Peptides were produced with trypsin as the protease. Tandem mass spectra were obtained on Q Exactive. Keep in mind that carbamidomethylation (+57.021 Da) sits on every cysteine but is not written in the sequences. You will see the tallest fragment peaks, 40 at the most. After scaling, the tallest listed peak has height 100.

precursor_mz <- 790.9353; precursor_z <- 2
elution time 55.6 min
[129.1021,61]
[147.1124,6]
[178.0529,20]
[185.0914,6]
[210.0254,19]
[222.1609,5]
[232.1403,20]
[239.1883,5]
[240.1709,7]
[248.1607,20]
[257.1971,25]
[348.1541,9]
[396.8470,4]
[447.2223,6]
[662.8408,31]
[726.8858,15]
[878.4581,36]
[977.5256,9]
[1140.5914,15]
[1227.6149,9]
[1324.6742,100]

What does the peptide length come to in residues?
15 amino acid residues.

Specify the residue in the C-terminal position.
Lysine (K)

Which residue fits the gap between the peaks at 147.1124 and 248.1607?
The gap comes to 101.0483. The residue that fits is threonine (T), residue mass 101.0477.

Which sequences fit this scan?
KKPSYVSAGTNTVTK [0.99]

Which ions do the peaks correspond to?
  129.1021 y1-H2O
  147.1124 y1
  185.0914 internal PS
  239.1883 b2-H2O
  240.1709 b2-NH3
  248.1607 y2
  257.1971 b2
  348.1541 internal PSY
  447.2223 internal PSYV
  662.8408 y13++
  726.8858 y14++
  878.4581 y9
  977.5256 y10
  1140.5914 y11
  1227.6149 y12
  1324.6742 y13

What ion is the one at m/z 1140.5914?
That peak, m/z 1140.5914, is y11: the last 11 residues (YVSAGTNTVTK), charge 1+.

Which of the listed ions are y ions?
y1, y2, y9, y10, y11, y12, y13 and y14.